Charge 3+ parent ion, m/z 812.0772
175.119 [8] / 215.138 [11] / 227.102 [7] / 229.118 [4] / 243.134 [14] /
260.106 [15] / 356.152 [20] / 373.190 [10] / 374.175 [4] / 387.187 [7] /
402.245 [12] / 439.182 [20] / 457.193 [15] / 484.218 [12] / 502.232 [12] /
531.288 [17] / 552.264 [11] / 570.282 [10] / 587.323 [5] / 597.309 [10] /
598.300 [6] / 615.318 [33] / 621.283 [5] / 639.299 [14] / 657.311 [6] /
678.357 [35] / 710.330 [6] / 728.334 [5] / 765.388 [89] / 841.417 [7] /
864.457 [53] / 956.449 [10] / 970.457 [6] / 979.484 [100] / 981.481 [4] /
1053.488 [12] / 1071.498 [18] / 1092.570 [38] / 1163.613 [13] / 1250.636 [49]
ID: ELMQLPEETISAIDVSFENIR
Confidence: 99%
Runners-up: none
Mods: none; Formula: C106H172N26O37S; Error: +0.0 ppm; Bond coverage: 17 of 20; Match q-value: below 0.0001; Source protein: Histidine biosynthesis trifunctional protein (SMACR_02870, A0A8S8ZWA6); Protein positions: 504-524; Species: Sordaria macrospora
Assigned peaks:
| m/z | ion |
|---|---|
| 175.119 | y(1) |
| 402.245 | y(3) |
| 531.288 | y(4) |
| 678.357 | y(5) |
| 765.388 | y(6) |
| 864.457 | y(7) |
| 979.484 | y(8) |
| 1092.570 | y(9) |
| 1163.613 | y(10) |
| 1250.636 | y(11) |
| 243.134 | b(2) |
| 374.175 | b(3) |
| 502.232 | b(4) |
| 615.318 | b(5) |
| 841.417 | b(7) |
| 970.457 | b(8) |
| 1071.498 | b(9) |
| 484.218 | b(4)-18 |
| 597.309 | b(5)-18 |
| 1053.488 | b(9)-18 |
| 215.138 | a(2) |
| 587.323 | a(5) |
| 227.102 | int(PE) |
| 229.118 | int(ID) |
| 260.106 | int(MQ) |
| 373.190 | int(LMQ) |
| 387.187 | int(SAID) |
| 457.193 | int(PEET) |
| 657.311 | int(PEETIS) |

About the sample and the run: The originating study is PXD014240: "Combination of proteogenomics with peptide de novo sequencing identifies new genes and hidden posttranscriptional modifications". Sample organism: Sordaria macrospora. Experimental condition: strain: R19027 (wild type); genotype: wild type; genome: PRJNA391581; material: mycelium; time: 7 days; medium: BMM liquid medium; method: trypsin digestion, pH 8. The digestion used trypsin.